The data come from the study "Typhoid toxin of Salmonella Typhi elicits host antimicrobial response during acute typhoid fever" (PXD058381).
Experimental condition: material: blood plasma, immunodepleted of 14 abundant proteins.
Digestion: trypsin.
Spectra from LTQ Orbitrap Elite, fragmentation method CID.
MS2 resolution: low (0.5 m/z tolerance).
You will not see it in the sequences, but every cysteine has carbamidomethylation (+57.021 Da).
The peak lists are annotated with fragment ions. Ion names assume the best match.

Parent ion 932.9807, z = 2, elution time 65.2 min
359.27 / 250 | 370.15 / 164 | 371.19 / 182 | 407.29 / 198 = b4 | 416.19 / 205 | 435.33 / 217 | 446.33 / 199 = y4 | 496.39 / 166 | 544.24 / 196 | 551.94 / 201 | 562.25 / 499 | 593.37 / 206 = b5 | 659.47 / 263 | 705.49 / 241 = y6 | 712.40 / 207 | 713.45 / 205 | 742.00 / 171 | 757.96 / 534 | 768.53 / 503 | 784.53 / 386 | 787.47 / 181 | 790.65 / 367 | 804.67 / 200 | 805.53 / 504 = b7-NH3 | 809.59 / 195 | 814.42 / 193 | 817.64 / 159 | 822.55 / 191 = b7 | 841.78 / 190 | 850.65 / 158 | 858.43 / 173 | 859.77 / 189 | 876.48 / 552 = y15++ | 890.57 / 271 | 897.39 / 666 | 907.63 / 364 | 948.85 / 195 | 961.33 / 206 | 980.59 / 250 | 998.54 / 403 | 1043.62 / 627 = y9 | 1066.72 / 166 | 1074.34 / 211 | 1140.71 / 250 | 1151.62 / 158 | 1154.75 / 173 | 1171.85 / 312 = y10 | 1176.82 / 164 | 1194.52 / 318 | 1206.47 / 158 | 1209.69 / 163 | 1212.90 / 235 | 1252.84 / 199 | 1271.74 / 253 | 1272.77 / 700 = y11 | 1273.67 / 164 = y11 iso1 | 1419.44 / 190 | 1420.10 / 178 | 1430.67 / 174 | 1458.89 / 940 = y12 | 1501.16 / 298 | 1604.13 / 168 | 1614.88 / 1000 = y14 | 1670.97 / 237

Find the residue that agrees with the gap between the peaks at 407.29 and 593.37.
A residue mass of 186.08, that of tryptophan (W), matches the observed gap of 186.08.

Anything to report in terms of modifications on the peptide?
The answer is no.

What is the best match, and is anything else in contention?
IHGVWTQLPQCVAIDK, probability 99%